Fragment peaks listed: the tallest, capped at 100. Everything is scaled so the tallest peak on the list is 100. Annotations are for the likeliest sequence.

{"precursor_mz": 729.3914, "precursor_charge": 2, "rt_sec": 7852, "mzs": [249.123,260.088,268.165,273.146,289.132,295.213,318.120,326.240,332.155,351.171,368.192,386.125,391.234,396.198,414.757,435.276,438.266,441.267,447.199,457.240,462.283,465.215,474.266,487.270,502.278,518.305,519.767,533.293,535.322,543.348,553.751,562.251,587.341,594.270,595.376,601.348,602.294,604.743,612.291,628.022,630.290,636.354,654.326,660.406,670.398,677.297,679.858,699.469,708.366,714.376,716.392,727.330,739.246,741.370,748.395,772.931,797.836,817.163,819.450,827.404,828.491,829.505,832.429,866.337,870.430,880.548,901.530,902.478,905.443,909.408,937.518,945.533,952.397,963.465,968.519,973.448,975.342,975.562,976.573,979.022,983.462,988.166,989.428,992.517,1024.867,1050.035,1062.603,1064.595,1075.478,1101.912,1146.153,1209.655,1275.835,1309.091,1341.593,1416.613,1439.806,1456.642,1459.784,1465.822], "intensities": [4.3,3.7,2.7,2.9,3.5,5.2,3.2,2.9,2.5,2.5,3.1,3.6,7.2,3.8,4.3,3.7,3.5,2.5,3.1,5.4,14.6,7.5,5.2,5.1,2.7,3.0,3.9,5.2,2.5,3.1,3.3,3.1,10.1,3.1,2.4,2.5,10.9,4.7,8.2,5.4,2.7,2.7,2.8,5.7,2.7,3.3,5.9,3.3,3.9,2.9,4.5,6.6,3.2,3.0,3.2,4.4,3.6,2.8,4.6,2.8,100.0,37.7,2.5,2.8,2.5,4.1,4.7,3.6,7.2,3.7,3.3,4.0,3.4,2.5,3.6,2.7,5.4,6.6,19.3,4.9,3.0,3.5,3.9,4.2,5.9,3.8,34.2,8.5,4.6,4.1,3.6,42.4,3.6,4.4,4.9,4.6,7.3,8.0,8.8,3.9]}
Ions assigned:
249.123 → b2
268.165 → int. PAV
368.192 → a3
391.234 → y3
396.198 → b3
414.757 → y8++
465.215 → b4-H2O
535.322 → int. PAVVAP
602.294 → a5
612.291 → b5-H2O
630.290 → b5
660.406 → y6
828.491 → y8
975.562 → y9
1062.603 → y10
1209.655 → y11
Top candidate: TFFSFPAVVAPFK (confidence 99%)
Formula: C75H104N14O16
Calculated monoisotopic mass: 1456.7755 Da
Explained intensity: 38%
Cleavages seen: 6 of 12
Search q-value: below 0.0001
Stretches of unproven order: T1-F2, P6-A7, V8-A10, P11-K13

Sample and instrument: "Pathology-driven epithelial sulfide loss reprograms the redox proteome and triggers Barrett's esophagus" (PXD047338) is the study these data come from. Sample from Homo sapiens. Cleavage enzyme: trypsin. Instrument for these spectra: timsTOF Pro 2.